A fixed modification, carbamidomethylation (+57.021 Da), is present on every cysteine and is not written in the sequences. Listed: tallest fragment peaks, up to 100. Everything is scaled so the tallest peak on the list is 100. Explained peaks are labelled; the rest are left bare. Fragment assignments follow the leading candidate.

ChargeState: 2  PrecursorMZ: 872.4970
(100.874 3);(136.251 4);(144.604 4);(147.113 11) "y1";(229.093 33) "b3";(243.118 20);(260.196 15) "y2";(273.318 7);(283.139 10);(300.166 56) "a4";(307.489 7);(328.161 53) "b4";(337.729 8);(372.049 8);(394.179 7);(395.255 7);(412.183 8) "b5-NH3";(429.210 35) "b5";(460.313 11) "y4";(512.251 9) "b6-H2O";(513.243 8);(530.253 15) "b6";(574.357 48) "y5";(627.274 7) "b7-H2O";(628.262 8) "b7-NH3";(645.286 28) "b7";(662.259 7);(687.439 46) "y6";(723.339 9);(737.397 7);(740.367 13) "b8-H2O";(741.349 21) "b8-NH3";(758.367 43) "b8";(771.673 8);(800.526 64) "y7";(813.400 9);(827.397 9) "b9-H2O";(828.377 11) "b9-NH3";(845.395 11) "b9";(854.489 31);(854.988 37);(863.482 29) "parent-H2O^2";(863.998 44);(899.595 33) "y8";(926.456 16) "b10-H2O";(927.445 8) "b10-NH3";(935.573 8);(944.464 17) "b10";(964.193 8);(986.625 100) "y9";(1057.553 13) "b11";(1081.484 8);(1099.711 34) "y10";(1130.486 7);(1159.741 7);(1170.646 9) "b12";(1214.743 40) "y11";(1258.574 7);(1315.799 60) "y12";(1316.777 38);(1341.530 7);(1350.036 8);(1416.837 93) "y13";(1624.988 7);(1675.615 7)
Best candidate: GGNVTTDISVLINSLIK (near certain)
Formula: C76H134N20O26
Calculated monoisotopic mass: 1742.9778 Da
Precursor error: +0.9 ppm
Intensity explained: 74%
Bond coverage: 13 of 16
Observed mass: 1742.979 Da

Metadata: Sample details: run type: standard. Fragmentation was done with HCD. No biological sample was used; the peptides were synthesised.